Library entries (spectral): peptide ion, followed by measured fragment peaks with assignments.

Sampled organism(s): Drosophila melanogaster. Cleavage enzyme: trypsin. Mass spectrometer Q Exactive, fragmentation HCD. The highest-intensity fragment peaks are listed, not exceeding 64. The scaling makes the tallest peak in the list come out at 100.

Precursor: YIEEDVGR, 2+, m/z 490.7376
102.055 5 immonium E
110.072 2
112.087 3 immonium R-17
115.087 1
119.049 3
128.108 5
129.066 3
129.102 16
130.086 7
133.061 2
136.076 100 immonium Y
141.102 2
147.076 1
147.113 13
158.092 3 y1-17
171.077 2
172.108 1
173.128 7
175.119 10 y1
183.113 3
186.124 1
187.108 3
201.124 5
204.138 2
213.087 2
215.114 4 y2-17
215.139 2 int IE-28
217.082 2
232.140 8 y2
235.119 2
241.082 2
242.187 1
243.134 2 int IE
244.092 5
249.160 70 a2
260.196 11
277.154 6 b2
283.176 4
298.139 2
314.183 2 y3-17
331.208 40 y3
356.109 5 int EED-18
374.118 4 int EED
408.200 1
427.183 2
446.236 12 y4
477.246 2
537.295 6
537.797 17
557.266 1 y5-18
575.279 15 y5
623.354 4
663.375 1
686.310 13 y6-18
704.320 72 y6
748.372 2
791.412 3
792.419 3
814.395 3
815.393 3
817.405 13 y7
977.526 3
Conf.: 0.99

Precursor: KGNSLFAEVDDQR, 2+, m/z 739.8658
101.071 6 immonium Q
101.108 4 a1
110.072 5
112.087 3 immonium R-17
120.081 11 immonium F
129.102 28
136.076 10
143.081 4
147.113 6
158.092 3 y1-17
169.097 4 b2-17
171.076 3
175.119 16 y1
186.123 6 b2
189.087 3
201.123 7 int SL
229.117 3 int EV
233.164 4 int LF-28
240.097 3
255.145 6
259.105 3 int GNS
261.158 3 int LF
267.107 3
283.139 6 b3-17
285.165 4 y2-18
286.151 7 y2-17
300.165 6 b3
303.177 100 y2
315.166 4 int NSL
352.163 5
354.178 5
357.177 3
369.187 5 b4-18
370.172 5 b4-17
387.197 4 b4
418.204 15 y3
455.262 3
465.248 4
472.287 8 a5
482.272 6 b5-18
483.261 5 b5-17
500.283 6 b5
533.232 6 y4
619.359 4 a6
632.301 11 y5
647.352 5 b6
718.395 3 b7
730.862 5 precursor-18(2+)
731.361 8 precursor-18(2+) iso1
761.342 12 y6
832.380 27 y7
837.405 4
838.398 3
847.432 5 b8
939.413 4
979.447 43 y8
985.469 3
1052.503 4
1061.536 4 b10
1092.528 11 y9
1176.553 11 b11
1179.566 9 y10
1293.611 5 y11
1350.629 16 y12
Conf.: 0.99

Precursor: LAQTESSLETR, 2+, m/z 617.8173
101.071 58 immonium Q
102.056 33 immonium E
105.066 19
110.072 38
113.072 15
115.087 10
120.081 26
129.103 100
130.050 10
130.087 28
130.098 29
136.076 22
143.081 20
147.113 49
155.081 10
157.134 24 a2
159.113 9
167.081 19
171.113 17
173.129 22
175.119 41 y1
181.061 19
183.077 11
183.113 9
185.092 20
185.128 18 b2
186.124 10
189.069 16
195.076 16
199.072 17
199.108 23
201.124 25
212.103 15
213.087 10
215.139 19
216.098 71
217.081 10
227.103 19
240.098 9
240.135 9
258.145 9
276.168 9 y2
315.169 13
342.131 11
343.236 10
365.672 19
367.209 19
405.209 10 y3
504.238 20
509.262 19
516.751 24 y9-18(2+)
545.283 19
577.286 9
577.781 21
590.312 18
605.324 19 y5
692.358 45 y6
693.352 19
730.337 47
821.397 28 y7
922.447 57 y8
992.451 17
1050.498 20 y9
1121.522 9
Conf.: 0.99

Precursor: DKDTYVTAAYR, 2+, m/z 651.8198
101.071 4
102.055 5
110.071 11
120.081 4
129.102 100
130.086 5
131.081 4
136.075 15 immonium Y
139.086 5
147.113 7
158.092 4 y1-17
159.076 5
173.129 4 int VT-28
175.119 26 y1
184.108 10
187.071 4
198.123 6
199.108 6
201.123 4 int VT
209.092 23
217.082 4 int DT
226.118 46 b2-18
227.102 7 b2-17
243.098 3
244.129 25 b2
244.165 4
254.113 6
272.124 11
276.166 3
321.155 8 y2-17
324.120 3
338.181 5 y2
341.145 15 b3-18
359.155 29 b3
362.134 6 int DTY-18
373.171 7
380.147 4 int DTY
392.194 4 y3-17
409.219 7 y3
442.193 6 b4-18
455.260 15
460.203 7 b4
463.231 3 y4-17
480.257 12 y4
564.277 3 y5-17
581.303 49 y5
594.308 5 y10(2+)
595.275 5 a5
599.298 4
605.257 3 b5-18
623.261 4 b5
634.298 4
642.817 5 precursor-18(2+)
680.372 57 y6
684.366 4
704.327 3 b6-18
722.331 3 b6
771.395 9
843.435 48 y7
900.461 4
926.475 4 y8-18
944.482 51 y8
1041.501 8 y9-18
1059.509 73 y9
Conf.: 0.99

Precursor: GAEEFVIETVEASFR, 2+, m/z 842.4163
101.071 15 a2
102.055 17 immonium E
110.072 6
120.081 28 immonium F
129.066 32 b2
129.102 10
136.076 13
147.113 5
159.092 8
175.119 15 y1
183.149 5
185.165 6
201.087 8 int AE
201.123 14 int TV
219.148 6 int FV-28
229.119 13 int VE
231.113 6
241.081 11 int EE-18
243.134 5 int IE
247.144 5 int FV
258.108 25 b3
259.091 24 int EE
277.118 12 int EF
312.154 5
319.111 8
322.187 7 y2
330.129 8 int AEE
342.203 17 int VIE
345.224 10
358.178 5 int EFV-18
359.159 5
360.153 9
376.187 5 int EFV
387.151 17 b4
406.162 14 int EEF
409.217 12 y3
415.196 6
441.198 7
459.219 5
480.257 27 y4
486.226 5
489.201 9
506.223 10 a5
534.219 14 b5
588.263 7
609.299 21 y5
633.288 10 b6
708.371 17 y6
709.363 7
731.373 7
809.416 39 y7
849.421 8
920.452 10 y8-18
938.457 63 y8
1034.523 5 y9-17
1035.499 6
1051.541 100 y9
1120.578 7
1128.590 12
1150.610 53 y10
1152.594 7
1297.680 22 y11
1426.701 5
1427.701 5
Conf.: 0.99